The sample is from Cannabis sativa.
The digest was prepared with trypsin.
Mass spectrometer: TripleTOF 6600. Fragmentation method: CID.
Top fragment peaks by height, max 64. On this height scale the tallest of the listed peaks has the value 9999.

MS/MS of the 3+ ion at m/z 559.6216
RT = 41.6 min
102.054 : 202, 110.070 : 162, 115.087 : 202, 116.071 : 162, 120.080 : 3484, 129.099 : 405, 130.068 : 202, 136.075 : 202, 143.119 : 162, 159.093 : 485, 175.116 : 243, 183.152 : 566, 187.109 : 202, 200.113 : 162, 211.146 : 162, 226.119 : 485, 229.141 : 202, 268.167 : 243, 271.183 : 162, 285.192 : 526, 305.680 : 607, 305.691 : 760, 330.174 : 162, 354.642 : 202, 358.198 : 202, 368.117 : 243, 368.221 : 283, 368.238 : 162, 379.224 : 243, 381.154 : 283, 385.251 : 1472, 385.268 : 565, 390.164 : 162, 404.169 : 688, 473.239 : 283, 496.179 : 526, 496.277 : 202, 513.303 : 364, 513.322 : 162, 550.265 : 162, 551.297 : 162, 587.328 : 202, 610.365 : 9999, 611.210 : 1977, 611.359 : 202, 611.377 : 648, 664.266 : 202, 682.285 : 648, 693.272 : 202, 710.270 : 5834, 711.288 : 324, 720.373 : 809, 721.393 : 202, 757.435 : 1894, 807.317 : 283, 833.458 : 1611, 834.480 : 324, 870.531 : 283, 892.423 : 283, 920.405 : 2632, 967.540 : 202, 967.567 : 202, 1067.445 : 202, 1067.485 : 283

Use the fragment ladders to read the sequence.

Since the precursor at m/z 559.6216 has charge 3+, its neutral mass is 1675.843 Da.

y ladder, read from the C-terminal end, beginning with water plus a proton (19.018):
y1 175.116: +156.098 = R
y3 385.251: +210.135 = a gap (could be L/I + P, in either order)
y4 513.322: +128.071 = Q
y5 610.365: +97.043 = P
y6 757.435: +147.070 = F
y7 870.531: +113.096 = L/I
y8 967.567: +97.036 = P
MH+ exceeds the last y ion by 709.28, corresponding to a stretch of undetermined residues

Starting from a proton (1.007), the b series reads from the N-terminus:
b? 368.117: +367.110 = a stretch of undetermined residues
b? 496.179: +128.062 = Q
b? 611.210: +115.031 = D
b? 710.270: +99.060 = V
b? 807.317: +97.047 = P
b? 920.405: +113.088 = L/I
b? 1067.485: +147.080 = F

From these steps alone: (367.110 Da)QDVPLFPQ(210.135 Da)R. I and L are not distinguished.

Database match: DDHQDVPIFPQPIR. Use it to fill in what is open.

367.110 = DDH (calculated 367.113)
210.135 = PI (calculated 210.137)
Whole peptide: calculated 1675.832 Da, measured 1675.843.

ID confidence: 0.99
Matched peaks:
y1 175.116
y3 385.251
y4 513.322
y5 610.365
y5 2+ 305.691
y6 757.435
y6 2+ 379.224
y7 870.531
y8 967.567
b3 368.117
b4 496.179
b5 611.210
b6 710.270
b7 807.317
b7 2+ 404.169
b8 920.405
b9 1067.485
internal PI 211.146
internal PQ 226.119
internal DHQ 381.154
immonium H 110.070
immonium F 120.080